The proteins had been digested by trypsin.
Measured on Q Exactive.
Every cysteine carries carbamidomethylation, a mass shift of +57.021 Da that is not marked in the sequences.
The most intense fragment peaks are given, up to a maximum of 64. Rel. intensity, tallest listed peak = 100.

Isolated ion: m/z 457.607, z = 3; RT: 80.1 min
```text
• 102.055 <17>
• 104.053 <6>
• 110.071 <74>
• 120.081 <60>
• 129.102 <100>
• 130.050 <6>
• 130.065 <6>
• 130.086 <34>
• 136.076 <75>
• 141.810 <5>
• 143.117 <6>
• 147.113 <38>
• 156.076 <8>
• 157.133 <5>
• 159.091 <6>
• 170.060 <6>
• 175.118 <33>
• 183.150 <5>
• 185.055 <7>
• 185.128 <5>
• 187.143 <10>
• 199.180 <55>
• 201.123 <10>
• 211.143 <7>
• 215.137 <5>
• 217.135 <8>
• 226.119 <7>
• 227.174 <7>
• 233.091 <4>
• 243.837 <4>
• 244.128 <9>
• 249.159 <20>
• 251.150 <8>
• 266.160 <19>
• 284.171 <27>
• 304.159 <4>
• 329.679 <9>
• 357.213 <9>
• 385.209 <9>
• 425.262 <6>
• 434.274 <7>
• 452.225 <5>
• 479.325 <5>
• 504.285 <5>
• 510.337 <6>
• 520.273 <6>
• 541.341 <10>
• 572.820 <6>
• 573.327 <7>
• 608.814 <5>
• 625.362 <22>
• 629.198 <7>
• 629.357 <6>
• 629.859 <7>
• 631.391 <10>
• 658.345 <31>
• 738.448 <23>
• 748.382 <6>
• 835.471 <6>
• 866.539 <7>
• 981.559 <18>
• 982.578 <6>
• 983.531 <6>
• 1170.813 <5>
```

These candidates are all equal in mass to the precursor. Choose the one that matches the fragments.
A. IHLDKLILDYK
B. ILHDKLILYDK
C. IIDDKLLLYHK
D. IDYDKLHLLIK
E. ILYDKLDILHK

ILYDKLDILHK, choice E. The b and y ion matches total 4 for A, 5 for B, 5 for C, 4 for D and 10 for E.

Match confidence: confident, 99%
Identified fragments:
y1: 147.113
y2: 284.171
y4: 510.337
y5: 625.362
y6: 738.448
y7: 866.539
y8: 981.559
y9^2: 572.820
y10^2: 629.357
b2: 227.174
y1-H2O: 129.102
y1-NH3: 130.086
y2-H2O: 266.160
y7-NH3^2: 425.262
a2: 199.180
int. DK: 244.128
int. LH: 251.150
int. DKL: 357.213
int. LYDK: 520.273
imm. H: 110.071
imm. Y: 136.076
y9^2 iso1: 573.327
y10^2 iso1: 629.859